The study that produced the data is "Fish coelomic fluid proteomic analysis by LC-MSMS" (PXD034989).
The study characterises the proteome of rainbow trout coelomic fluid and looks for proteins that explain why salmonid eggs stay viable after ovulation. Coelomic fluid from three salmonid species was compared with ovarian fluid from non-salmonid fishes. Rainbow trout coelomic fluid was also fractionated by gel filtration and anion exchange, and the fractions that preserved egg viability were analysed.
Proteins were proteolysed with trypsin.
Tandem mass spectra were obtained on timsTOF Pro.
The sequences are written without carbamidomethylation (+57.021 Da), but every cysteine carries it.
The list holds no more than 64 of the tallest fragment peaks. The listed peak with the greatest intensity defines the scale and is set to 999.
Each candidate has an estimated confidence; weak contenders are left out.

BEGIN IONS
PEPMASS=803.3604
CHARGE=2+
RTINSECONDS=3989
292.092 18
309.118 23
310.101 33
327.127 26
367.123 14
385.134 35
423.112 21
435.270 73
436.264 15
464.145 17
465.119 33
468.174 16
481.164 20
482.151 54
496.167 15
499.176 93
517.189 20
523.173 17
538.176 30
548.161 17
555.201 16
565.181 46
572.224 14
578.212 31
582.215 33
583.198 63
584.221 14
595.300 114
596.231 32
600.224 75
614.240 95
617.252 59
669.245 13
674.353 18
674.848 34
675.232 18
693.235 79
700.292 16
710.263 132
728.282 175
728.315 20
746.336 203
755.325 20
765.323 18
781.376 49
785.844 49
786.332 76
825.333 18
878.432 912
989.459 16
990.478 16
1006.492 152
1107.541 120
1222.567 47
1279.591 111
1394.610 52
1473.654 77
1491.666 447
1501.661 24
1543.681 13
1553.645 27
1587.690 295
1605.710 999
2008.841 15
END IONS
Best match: NPDGDTQPWCFIR [0.99]
PTMs: only the fixed ones; Formula: C70H100N20O22S; Mass error: +1.3 ppm; Neutral mass: 1604.706 Da; Residues the ladder does not order: F11-R13
Assignments: 309.118: b3-H2O | 310.101: b3-NH3 | 327.127: b3 | 367.123: b4-NH3 | 385.134: PDGD internal | 435.270: y3 | 481.164: b5-H2O | 482.151: b5-NH3 | 499.176: b5 | 572.224: QPWC internal | 582.215: b6-H2O | 583.198: b6-NH3 | 595.300: y4 | 600.224: b6 | 614.240: PDGDTQ internal | 700.292: a7 | 728.282: b7 | 746.336: y12++ | 781.376: y5 | 825.333: b8 | 878.432: y6 | 989.459: y7-NH3 | 1006.492: y7 | 1107.541: y8 | 1222.567: y9 | 1279.591: y10 | 1394.610: y11 | 1473.654: y12-H2O | 1491.666: y12 | 1605.710: parent